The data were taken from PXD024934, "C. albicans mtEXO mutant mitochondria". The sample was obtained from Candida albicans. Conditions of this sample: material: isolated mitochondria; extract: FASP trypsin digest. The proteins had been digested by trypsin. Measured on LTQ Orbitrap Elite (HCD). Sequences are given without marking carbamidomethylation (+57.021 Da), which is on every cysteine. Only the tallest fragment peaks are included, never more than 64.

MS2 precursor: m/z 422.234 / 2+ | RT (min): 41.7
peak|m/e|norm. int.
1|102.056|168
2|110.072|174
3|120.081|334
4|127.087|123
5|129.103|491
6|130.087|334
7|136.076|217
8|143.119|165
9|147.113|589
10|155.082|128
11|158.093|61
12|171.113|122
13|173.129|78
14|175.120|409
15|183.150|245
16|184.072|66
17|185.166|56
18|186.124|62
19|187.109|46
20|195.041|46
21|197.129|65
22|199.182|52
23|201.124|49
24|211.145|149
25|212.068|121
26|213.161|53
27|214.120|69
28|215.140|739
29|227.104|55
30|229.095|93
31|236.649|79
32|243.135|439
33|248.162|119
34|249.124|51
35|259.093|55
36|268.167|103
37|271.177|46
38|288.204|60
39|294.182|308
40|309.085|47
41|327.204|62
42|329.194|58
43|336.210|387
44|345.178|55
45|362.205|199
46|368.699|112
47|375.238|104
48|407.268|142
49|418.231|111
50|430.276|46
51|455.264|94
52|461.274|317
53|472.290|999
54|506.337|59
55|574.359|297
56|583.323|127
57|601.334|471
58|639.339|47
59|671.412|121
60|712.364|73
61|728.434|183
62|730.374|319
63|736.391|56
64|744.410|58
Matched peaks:
y1 175.120
y2 288.204
y3 375.238
y4 472.290
y4^2 236.649
y5 601.334
y6 730.374
b2 243.135
y1-NH3 158.093
y2-NH3 271.177
y4-NH3 455.264
y5-H2O 583.323
y6-H2O 712.364
a2 215.140
immonium E 102.056
Top hit: LEEPSIR
Reliability: 98%
Modifications: none; Intensity explained: 38%; Bonds covered: 6 of 6; Measured neutral mass: 842.453 Da
Apparently also in the isolation window: LGPLVNTK, charge 2, m/z 421.26; its peaks: y1 147.113, b2 171.113, y2 248.162, b3 268.167, y3 362.205, y4 461.274, y5 574.359, y6 671.412, y7 728.434